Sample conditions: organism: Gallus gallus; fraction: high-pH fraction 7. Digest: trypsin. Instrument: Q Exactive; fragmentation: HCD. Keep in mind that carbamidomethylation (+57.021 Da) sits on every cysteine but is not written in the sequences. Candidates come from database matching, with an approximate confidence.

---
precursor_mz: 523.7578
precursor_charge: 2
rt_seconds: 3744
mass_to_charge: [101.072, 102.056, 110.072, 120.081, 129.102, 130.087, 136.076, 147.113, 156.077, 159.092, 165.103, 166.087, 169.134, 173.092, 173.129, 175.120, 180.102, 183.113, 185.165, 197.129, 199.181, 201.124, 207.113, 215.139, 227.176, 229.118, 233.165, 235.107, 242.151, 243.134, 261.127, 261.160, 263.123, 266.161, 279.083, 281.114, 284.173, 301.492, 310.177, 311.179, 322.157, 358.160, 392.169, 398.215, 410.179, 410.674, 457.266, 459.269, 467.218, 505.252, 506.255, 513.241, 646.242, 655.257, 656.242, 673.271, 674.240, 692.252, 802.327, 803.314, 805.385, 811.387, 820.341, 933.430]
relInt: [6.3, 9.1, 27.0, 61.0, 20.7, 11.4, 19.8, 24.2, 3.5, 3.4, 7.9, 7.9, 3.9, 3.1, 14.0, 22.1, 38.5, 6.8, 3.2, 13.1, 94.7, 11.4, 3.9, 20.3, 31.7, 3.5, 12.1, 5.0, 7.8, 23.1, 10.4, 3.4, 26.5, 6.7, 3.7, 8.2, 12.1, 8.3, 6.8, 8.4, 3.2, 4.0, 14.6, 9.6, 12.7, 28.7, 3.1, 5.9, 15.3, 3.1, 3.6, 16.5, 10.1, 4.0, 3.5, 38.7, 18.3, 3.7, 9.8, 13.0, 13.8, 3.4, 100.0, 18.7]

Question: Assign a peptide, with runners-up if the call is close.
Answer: LLFCDNHK - 99%

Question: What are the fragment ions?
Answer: imm H (110.072) | imm F (120.081) | y1-H2O (129.102) | y1-NH3 (130.087) | y1 (147.113) | a2 (199.181) | b2 (227.176) | LF-CO internal (233.165) | LF internal (261.160) | y2-H2O (266.161) | y2 (284.173) | y3 (398.215) | y6++ (410.674) | y7++ (467.218) | y4 (513.241) | y5-H2O (655.257) | y5-NH3 (656.242) | y5 (673.271) | y6-H2O (802.327) | y6-NH3 (803.314) | y6 (820.341) | y7 (933.430)